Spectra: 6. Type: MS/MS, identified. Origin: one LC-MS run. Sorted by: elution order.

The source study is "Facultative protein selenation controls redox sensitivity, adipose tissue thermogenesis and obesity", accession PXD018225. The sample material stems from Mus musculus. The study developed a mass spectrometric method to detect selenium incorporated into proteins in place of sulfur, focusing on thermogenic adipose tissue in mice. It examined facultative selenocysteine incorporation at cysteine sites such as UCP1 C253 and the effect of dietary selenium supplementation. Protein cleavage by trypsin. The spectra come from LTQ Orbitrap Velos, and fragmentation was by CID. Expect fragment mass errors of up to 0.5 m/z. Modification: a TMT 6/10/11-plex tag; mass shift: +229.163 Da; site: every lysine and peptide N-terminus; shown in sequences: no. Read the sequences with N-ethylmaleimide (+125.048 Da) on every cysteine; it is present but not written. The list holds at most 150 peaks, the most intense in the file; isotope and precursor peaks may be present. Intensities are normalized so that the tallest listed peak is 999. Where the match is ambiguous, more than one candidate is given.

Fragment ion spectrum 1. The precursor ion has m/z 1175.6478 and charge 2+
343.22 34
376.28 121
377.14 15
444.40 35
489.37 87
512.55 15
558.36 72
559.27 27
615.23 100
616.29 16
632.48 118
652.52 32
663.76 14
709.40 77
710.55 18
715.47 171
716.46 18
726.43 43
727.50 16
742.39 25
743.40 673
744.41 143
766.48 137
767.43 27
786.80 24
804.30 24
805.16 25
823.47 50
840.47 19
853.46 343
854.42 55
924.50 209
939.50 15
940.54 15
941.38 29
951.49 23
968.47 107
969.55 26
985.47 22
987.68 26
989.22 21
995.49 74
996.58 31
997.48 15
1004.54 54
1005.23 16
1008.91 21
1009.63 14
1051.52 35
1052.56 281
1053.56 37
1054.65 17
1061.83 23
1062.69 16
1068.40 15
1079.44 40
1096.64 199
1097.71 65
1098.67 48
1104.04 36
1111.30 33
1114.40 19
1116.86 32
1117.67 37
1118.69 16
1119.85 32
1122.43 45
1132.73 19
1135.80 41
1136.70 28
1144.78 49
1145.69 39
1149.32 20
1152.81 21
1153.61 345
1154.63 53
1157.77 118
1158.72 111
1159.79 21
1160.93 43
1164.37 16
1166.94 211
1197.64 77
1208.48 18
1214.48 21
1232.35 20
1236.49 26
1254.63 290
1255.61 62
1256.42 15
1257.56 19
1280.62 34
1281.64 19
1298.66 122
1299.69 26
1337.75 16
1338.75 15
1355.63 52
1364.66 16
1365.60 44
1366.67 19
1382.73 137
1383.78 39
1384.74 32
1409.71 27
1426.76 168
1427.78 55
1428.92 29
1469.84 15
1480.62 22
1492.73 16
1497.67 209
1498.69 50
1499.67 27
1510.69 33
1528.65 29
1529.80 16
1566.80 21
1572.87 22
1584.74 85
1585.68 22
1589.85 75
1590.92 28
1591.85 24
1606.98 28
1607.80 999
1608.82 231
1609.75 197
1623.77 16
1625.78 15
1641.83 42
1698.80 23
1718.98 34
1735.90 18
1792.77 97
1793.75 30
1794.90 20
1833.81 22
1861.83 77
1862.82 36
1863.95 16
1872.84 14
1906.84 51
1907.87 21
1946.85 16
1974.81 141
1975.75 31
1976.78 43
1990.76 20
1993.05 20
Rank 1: ITNGQPQQTTGAASGGYIK (confident, 99%)
Modified residues: only the fixed ones
Theoretical neutral mass: 2349.2694 Da
Mass error: +4.9 ppm
Ion assignments: y14 at 1607.80, b5 at 743.40, y10 at 1153.61, y6 at 853.46, y11 at 1254.63, y9 at 1052.56, y14 13C at 1608.82, y7 at 924.50, b13 at 1497.67, b8 at 1096.64, a5 at 715.47, b12 at 1426.76, b5 13C at 744.41, y5 at 766.48, y12 at 1382.73, b10 at 1298.66, y1 at 376.28, b7 at 968.47, b4 at 615.23, y16 at 1792.77, y2 at 489.37, b14 at 1584.74, b9 at 1197.64, b17 at 1861.83, y4 at 709.40, y14-H2O at 1589.85, y8 at 995.49, b3 at 558.36, b8 13C at 1097.71, y11 13C at 1255.61, y6 13C at 854.42, b12 13C at 1427.78, y18^2 at 1004.54, y10 13C at 1154.63, b11 at 1355.63, b6-NH3 at 823.47, b13 13C at 1498.69, y12-NH3 at 1365.60, b5-NH3 at 726.43, b15 at 1641.83, b8-NH3 at 1079.44, y12 13C at 1383.78, y9 13C at 1053.56, b17 13C at 1862.82, b2 at 444.40, b10-H2O at 1280.62, b1 at 343.22, y13 at 1510.69, y3 at 652.52, y8 13C at 996.58, y16 13C at 1793.75, y14-H2O 13C at 1590.92, b3 13C at 559.27, b12-NH3 at 1409.71, y5 13C at 767.43, b10 13C at 1299.69, b7 13C at 969.55, b7-NH3 at 951.49, b16 at 1698.80, b14 13C at 1585.68, b14-H2O at 1566.80, y12-NH3 13C at 1366.67, y4 13C at 710.55, b5-NH3 13C at 727.50, b4 13C at 616.29, y1 13C at 377.14

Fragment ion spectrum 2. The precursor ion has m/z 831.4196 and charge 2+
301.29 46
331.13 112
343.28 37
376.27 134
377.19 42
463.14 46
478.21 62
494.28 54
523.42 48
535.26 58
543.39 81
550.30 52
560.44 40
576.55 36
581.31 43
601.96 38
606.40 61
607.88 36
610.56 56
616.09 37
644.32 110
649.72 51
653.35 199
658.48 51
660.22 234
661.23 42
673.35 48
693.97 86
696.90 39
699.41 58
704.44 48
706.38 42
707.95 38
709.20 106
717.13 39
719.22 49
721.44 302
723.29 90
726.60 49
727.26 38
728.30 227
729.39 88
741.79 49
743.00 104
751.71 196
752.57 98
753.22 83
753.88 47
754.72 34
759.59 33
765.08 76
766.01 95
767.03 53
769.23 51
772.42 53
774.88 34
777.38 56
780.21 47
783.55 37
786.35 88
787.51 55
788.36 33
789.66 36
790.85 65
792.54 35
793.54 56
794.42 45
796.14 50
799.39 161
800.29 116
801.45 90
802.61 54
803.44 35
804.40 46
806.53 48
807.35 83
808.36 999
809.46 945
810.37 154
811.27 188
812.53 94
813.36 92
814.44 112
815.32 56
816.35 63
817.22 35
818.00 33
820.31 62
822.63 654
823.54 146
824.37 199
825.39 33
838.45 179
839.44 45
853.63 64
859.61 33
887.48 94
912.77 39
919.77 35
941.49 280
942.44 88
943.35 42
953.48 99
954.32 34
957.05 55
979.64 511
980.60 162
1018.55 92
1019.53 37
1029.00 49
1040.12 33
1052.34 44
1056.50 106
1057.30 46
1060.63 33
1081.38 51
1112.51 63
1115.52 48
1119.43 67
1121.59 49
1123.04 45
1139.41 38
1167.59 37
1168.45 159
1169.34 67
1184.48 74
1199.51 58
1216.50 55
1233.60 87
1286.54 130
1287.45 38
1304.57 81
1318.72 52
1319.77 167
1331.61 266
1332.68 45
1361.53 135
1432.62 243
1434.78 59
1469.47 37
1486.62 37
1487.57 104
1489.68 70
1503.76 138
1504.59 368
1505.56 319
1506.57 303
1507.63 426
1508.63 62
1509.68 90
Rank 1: TYSQDCSFK (fairly confident, 90%)
Modified residues: only the fixed ones
Theoretical neutral mass: 1660.8173 Da
Mass error: +4.4 ppm
Ion assignments: precursor-H2O^2 at 822.63, y8 at 1331.61, b5 at 824.37, y4 at 838.45, y7 at 1168.45, y1 at 376.27, b8 at 1286.54, b1 at 331.13, b4 at 709.20, y5 at 953.48, b5-NH3 at 807.35, y7 13C at 1169.34, b2 at 494.28, y2 at 523.42, y8 13C at 1332.68, y4 13C at 839.44, b6 at 1052.34, b3 at 581.31, y1 13C at 377.19, b8 13C at 1287.45, b7 at 1139.41, y5 13C at 954.32, b5 13C at 825.39

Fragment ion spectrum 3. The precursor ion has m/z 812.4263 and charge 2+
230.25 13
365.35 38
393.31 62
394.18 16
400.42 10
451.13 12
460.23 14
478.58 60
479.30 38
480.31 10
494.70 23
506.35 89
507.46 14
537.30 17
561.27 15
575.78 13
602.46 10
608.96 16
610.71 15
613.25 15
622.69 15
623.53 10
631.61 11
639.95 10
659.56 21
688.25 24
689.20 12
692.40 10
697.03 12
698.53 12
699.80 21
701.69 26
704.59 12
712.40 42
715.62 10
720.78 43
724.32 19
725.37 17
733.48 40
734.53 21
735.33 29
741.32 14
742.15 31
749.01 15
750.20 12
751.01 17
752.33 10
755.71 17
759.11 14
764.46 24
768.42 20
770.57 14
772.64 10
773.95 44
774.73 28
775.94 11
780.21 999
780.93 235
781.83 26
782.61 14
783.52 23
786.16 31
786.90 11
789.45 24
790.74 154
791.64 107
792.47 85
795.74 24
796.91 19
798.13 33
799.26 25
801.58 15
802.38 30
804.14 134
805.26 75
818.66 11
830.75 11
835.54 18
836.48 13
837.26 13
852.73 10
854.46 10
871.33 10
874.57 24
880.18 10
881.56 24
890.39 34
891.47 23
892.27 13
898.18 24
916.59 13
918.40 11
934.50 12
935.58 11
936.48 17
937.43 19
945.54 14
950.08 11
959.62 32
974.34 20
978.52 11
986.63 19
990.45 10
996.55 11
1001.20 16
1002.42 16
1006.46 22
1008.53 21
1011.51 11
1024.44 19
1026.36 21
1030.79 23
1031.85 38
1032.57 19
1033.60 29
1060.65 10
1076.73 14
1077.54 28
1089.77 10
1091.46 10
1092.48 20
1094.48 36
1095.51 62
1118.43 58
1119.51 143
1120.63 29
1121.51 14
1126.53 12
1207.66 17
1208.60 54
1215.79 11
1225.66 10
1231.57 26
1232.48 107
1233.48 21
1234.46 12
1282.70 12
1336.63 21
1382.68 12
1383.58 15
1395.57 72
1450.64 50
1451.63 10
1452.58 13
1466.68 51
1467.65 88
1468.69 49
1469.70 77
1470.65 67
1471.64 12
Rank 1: YICTTSAIQNR (fairly confident, 90%)
Modified residues: only the fixed ones
Theoretical neutral mass: 1622.8289 Da
Mass error: +5.6 ppm
Ion assignments: b2 at 506.35, b1 at 393.31, y9 at 1118.43, a1 at 365.35, b7 at 1094.48, y8 at 890.39, y10 at 1231.57, y7 at 789.45, y6 at 688.25, y8 13C at 891.47, b1 13C at 394.18, b2 13C at 507.46, y6 13C at 689.20

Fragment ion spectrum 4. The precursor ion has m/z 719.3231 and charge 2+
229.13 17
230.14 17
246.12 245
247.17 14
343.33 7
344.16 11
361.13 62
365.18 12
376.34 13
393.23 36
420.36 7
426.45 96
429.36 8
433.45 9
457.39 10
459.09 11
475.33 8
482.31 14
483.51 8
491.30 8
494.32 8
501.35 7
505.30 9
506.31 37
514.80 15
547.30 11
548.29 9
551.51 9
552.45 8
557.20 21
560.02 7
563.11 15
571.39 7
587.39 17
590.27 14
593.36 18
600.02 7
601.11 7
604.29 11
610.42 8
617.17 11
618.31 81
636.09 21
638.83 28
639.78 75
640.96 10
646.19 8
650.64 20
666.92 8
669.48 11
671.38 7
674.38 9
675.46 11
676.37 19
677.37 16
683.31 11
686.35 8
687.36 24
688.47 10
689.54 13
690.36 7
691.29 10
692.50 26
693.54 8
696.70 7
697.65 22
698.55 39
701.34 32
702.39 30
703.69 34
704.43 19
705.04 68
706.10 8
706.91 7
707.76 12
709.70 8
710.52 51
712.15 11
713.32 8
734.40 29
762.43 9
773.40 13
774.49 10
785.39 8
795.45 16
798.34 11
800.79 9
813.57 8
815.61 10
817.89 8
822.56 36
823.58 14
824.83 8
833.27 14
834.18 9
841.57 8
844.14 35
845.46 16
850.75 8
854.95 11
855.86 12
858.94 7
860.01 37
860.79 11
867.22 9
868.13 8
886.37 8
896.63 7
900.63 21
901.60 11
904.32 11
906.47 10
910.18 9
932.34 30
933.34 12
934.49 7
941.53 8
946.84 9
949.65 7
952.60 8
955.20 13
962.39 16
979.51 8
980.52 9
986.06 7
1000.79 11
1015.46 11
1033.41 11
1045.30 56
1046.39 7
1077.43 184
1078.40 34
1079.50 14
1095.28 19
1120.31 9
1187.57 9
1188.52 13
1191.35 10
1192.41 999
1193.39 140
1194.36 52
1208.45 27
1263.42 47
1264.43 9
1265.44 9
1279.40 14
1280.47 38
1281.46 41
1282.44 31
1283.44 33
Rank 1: YLCCDDAR (confident, 99%)
Modified residues: only the fixed ones
Theoretical neutral mass: 1436.6267 Da
Mass error: +3.4 ppm
Ion assignments: b6 at 1192.41, y2 at 246.12, b5 at 1077.43, b6 13C at 1193.39, y3 at 361.13, y7 at 1045.30, precursor-H2O^2 at 710.52, b7 at 1263.42, b2 at 506.31, b1 at 393.23, b5 13C at 1078.40, y6 at 932.34, b3 at 734.40, y6 13C at 933.34, b7 13C at 1264.43, y7 13C at 1046.39

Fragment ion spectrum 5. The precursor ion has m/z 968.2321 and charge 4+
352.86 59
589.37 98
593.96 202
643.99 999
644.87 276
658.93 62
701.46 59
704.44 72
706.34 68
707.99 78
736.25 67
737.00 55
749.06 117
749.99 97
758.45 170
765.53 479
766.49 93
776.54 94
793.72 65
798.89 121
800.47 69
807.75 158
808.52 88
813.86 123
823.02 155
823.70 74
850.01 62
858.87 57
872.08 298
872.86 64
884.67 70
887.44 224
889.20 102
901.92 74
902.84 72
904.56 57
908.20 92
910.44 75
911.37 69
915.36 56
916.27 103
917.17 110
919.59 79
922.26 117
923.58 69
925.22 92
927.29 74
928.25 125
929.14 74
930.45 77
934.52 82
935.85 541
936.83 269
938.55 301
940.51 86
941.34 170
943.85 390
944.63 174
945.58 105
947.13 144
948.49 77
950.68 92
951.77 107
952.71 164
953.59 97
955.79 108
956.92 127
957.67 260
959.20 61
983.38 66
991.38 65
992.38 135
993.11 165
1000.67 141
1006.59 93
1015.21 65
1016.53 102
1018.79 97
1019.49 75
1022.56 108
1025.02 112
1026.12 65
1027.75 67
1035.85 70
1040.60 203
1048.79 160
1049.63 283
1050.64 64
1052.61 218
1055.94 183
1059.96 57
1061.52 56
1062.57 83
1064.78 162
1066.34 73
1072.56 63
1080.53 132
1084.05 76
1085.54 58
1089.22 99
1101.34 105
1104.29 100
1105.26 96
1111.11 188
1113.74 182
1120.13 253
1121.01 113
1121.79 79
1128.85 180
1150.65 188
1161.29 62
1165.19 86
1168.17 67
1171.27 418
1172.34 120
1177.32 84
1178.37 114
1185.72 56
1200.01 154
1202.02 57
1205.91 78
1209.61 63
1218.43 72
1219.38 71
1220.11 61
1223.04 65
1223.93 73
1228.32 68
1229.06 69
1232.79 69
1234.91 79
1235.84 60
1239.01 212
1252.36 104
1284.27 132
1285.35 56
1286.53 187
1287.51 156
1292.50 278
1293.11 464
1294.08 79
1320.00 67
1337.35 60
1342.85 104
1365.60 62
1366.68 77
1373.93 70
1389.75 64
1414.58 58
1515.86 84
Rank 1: LRDSANANDVETVQQLLEDGADPCAADDKGR (confident, 99%)
Modified residues: only the fixed ones
Theoretical neutral mass: 3868.8903 Da
Mass error: +2.3 ppm
Ion assignments: b15^2 at 935.85, y12^2 at 765.53, y21^2 or b22^2 at 1293.11, b19^2 at 1171.27, y15^2 at 943.85, b14^2 at 872.08, b7 at 957.67, b9^2 at 593.96, y9 at 1286.53, b18^2 at 1113.74, y18^2 at 1128.85, b12^2 at 758.45, y17^2 at 1064.78, y9 13C at 1287.51, y13^2 at 823.02, y16^2 at 1000.67, y19^2 at 1178.37, y22^2 at 1342.85, y3 at 589.37, b7-NH3 at 940.51, b12 at 1515.86, y4 at 704.44, b4 at 701.46, b11 at 1414.58

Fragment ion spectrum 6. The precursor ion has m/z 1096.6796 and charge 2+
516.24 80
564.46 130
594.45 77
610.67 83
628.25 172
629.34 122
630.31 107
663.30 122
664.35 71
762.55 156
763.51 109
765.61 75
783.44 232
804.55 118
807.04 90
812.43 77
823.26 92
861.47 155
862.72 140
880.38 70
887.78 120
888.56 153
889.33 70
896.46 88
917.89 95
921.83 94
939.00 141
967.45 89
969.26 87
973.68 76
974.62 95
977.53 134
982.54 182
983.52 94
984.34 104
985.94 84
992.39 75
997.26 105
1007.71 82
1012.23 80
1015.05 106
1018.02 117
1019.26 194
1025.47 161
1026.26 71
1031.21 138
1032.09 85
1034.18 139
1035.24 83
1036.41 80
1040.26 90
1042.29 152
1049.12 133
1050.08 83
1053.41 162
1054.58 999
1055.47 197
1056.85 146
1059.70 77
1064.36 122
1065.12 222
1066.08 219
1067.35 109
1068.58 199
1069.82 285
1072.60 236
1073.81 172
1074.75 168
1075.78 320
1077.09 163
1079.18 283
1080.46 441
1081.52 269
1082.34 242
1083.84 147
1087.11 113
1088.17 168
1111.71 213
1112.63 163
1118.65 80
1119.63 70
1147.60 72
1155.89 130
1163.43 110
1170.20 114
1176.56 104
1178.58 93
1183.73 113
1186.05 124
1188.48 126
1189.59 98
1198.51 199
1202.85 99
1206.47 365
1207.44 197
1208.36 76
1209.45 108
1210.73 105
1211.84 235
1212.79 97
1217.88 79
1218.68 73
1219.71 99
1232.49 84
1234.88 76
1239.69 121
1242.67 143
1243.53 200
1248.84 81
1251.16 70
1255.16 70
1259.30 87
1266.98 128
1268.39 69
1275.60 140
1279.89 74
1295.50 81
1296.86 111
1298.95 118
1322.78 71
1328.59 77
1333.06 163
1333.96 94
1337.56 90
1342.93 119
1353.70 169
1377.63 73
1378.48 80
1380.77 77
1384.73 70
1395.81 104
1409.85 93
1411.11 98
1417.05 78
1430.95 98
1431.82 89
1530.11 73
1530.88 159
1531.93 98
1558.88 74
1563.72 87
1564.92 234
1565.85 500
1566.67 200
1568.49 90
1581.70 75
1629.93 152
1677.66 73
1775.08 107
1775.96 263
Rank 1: STPLPSGLVHLVVVTSK (fairly confident, 90%)
Modified residues: only the fixed ones
Theoretical neutral mass: 2191.3346 Da
Mass error: +4.6 ppm
Ion assignments: y13 at 1564.92, y8 at 1111.71, b8 at 982.54, b4 at 628.25, y8 13C at 1112.63, y5 at 762.55, y6 at 861.47, y3 at 564.46, y4 at 663.30, y15 at 1775.08, y9 at 1210.73, b12 at 1430.95, y7 at 974.62, b8 13C at 983.52, b12 13C at 1431.82, b6 at 812.43, y11 at 1380.77, b13 at 1530.11